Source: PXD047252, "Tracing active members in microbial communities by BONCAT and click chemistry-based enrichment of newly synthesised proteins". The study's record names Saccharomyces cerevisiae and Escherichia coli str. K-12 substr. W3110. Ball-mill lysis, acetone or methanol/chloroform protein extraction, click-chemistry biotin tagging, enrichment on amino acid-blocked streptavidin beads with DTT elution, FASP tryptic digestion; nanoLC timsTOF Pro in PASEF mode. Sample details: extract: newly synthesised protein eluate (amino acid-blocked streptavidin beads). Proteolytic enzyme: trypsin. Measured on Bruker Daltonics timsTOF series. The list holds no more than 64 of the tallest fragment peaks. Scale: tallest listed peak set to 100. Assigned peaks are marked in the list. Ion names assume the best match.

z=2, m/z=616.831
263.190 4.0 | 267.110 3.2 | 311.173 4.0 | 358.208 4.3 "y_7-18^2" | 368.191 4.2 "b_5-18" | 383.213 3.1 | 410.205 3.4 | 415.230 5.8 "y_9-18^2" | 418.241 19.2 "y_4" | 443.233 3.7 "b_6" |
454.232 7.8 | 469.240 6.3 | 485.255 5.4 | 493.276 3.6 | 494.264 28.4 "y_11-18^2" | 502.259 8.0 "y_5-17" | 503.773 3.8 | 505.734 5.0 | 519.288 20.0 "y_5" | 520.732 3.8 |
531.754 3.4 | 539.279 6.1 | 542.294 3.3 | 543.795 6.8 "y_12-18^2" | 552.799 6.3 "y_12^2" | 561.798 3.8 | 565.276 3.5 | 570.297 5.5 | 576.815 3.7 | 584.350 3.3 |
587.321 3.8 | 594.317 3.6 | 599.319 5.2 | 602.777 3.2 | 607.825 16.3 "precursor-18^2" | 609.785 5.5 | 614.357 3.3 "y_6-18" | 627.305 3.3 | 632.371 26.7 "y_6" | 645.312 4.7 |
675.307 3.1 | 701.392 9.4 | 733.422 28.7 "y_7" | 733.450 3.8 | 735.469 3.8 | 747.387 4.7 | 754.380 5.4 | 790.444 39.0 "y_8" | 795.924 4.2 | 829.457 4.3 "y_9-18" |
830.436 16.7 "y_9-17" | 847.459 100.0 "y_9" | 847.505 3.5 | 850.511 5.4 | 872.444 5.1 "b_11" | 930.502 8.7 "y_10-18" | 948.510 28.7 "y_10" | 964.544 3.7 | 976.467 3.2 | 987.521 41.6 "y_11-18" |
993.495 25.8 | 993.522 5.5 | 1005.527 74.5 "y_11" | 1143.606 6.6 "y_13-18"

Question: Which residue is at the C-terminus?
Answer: Arginine (R)

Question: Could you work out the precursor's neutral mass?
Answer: Multiplying (m/z − 1.00728) by 2 gives a neutral mass of 1231.647 Da.

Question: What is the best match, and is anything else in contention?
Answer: AGVGTGGTLTGVSR
Confidence in the match: 0.99

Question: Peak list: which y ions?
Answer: y4, y5, y6, y7, y8, y9, y10, y11 and y12.

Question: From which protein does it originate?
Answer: Cysteine synthase A (cysK, P0ABK6, Escherichia coli), residues 174 to 187.

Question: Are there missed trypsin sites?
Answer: Count: 0.

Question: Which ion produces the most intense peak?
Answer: m/z 847.459 represents y_9, namely the last 9 residues (GGTLTGVSR), charge 1+.